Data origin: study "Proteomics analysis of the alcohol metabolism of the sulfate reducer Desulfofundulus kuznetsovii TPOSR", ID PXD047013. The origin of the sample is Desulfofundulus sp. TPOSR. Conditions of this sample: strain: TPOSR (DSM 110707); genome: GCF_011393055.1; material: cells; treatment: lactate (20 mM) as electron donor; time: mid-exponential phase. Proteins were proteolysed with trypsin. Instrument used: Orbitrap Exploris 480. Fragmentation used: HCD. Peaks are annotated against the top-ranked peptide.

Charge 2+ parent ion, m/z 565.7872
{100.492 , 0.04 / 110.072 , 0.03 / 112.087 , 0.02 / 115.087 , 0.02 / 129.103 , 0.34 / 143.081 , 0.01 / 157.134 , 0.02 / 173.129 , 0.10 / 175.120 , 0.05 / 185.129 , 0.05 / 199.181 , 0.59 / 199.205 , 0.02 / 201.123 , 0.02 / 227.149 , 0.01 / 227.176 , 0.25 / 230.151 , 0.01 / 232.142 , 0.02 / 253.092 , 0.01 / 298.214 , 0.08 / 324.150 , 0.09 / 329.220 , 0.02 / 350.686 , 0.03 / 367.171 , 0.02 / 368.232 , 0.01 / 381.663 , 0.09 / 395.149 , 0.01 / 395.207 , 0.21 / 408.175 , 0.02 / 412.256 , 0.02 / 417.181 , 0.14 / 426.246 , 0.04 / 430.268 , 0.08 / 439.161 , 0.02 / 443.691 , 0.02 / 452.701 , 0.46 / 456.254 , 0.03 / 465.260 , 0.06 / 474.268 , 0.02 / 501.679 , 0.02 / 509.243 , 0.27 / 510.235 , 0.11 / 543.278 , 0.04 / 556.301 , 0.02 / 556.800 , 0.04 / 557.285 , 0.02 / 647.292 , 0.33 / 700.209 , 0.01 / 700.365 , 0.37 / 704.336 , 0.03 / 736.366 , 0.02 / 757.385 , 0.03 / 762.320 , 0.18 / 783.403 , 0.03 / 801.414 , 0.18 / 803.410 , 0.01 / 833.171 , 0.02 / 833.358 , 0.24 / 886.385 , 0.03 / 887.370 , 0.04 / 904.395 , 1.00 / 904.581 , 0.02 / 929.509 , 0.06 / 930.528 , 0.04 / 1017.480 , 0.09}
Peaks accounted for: none made
Suggested sequence: no peptide assigned